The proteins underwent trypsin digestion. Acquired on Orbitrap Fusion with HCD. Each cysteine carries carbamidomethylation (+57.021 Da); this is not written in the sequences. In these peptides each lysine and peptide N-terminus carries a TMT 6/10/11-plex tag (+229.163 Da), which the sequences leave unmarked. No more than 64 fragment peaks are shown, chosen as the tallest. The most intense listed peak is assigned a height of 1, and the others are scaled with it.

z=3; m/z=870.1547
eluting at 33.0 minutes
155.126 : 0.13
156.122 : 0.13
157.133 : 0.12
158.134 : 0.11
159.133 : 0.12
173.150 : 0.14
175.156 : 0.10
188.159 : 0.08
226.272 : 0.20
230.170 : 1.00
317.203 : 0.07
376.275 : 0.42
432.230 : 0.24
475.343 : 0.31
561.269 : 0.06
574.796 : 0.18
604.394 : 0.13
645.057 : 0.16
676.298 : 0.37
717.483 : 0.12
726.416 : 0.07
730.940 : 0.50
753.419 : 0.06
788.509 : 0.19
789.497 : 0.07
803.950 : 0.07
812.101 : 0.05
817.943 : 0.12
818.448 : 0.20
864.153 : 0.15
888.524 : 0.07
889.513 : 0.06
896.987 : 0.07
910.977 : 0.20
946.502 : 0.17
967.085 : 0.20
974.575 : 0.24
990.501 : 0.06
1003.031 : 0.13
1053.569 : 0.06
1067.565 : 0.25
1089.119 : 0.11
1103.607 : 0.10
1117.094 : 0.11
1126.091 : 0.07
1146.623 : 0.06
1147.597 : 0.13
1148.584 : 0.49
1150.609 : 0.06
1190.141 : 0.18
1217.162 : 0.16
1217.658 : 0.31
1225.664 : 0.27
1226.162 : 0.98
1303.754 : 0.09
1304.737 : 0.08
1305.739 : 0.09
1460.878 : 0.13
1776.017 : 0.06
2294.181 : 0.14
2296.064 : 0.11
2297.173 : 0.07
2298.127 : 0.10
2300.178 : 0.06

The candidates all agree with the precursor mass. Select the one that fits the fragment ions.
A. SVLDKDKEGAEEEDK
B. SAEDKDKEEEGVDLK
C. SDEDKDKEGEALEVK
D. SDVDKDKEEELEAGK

Best fit: C
Count the b and y ions that match: 4 for A, 8 for B, 25 for C and 6 for D.

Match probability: 0.99
Interpreted peaks:
ion	m/z
intact tag	230.17
b1	317.20
y1	376.28
b2	432.23
y2	475.34
b3	561.27
b6^2+	574.80
y3	604.39
b4	676.30
y4	717.48
y13^3+	726.42
y9^2+	730.94
b7^2+	753.42
y5	788.51
b8^2+	817.94
b8^2+ 13C	818.45
parent-18^3+	864.15
b10^2+	910.98
b11^2+	946.50
y11^2+	967.09
y7	974.58
b12^2+	1003.03
b13^2+	1067.57
y13^2+	1089.12
y8	1103.61
b14^2+	1117.09
y14^2+	1146.62
b6	1148.58
parent^2+	1304.74
y9	1460.88